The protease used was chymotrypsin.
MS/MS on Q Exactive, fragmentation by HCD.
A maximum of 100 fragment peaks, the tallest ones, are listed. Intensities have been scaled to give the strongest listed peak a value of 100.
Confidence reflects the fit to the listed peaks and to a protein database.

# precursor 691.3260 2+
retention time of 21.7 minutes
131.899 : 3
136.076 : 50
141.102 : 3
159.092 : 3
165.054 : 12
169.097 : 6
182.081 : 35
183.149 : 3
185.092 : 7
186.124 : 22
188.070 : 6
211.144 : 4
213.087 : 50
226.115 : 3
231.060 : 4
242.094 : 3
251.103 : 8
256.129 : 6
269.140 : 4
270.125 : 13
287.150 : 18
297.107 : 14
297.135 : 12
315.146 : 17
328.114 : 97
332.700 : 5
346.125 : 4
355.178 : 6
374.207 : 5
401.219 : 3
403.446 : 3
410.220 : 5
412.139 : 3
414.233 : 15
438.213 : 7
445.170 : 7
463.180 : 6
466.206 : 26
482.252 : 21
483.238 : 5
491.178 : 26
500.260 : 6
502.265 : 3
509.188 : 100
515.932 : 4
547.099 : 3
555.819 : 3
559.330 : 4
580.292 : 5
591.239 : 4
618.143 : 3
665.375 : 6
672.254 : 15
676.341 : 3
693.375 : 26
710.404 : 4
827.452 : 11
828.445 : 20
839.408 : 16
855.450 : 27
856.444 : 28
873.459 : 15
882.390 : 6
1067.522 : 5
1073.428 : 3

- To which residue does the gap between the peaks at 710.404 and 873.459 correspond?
  Gap: 163.055 | Match: tyrosine (Y) | Residue mass: 163.063

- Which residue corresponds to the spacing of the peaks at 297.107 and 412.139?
  The spacing comes out at 115.032. That corresponds to aspartate (D), residue mass 115.027.

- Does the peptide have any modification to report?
  Yes. Mods: carbamidomethylation on K3.

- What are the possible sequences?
  1) QWK[Carbamidomethyl]PLYPDDY (very likely)

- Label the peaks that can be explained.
  509.188	y4
328.114	PDD internal
213.087	PD internal
136.076	imm(Y)
182.081	y1
856.444	b6-NH3
855.450	b6-H2O
491.178	y4-H2O
693.375	b5-NH3
482.252	b3-H2O
287.150	a2
315.146	b2
672.254	y5
873.459	b6
297.107	y2
297.135	b2-H2O
185.092	PD-CO internal
500.260	b3
882.390	y7
374.207	PLY internal
483.238	b3-NH3
580.292	b4-NH3
1067.522	y8
710.404	b5
231.060	DD internal
211.144	PL internal
159.092	imm(W)
412.139	y3
183.149	PL-CO internal

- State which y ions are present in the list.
  y1, y2, y3, y4, y5, y7 and y8.